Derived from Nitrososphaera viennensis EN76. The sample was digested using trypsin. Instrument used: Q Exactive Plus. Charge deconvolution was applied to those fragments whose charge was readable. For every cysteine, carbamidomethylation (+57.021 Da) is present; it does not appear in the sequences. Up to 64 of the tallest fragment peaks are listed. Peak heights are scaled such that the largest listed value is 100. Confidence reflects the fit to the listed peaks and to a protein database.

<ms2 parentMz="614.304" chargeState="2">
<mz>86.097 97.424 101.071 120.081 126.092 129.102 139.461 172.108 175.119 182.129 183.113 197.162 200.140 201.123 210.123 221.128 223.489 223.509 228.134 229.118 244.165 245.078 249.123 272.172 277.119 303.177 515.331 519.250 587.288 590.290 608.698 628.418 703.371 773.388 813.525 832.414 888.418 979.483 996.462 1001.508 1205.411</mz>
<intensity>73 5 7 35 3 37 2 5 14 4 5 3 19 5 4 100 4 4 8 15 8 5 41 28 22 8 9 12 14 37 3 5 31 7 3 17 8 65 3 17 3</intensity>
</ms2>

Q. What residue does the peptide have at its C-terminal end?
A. The residue is arginine (R).

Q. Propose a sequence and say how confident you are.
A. TFFELASEQR
Confidence in the match: 0.99

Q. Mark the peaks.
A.
86.10 Imm-L/I
101.07 Imm-Q
120.08 Imm-F
175.12 y1
221.13 a2
249.12 b2
277.12 FE internal
303.18 y2
519.25 y4
590.29 y5
703.37 y6
832.41 y7
979.48 y8

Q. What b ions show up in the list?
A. b2.

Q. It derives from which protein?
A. Putative transcriptional regulator, ArsR family (NVIE_008490, A0A060HEH3), residues 19 to 28.

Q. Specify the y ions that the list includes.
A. y1, y2, y4, y5, y6, y7 and y8.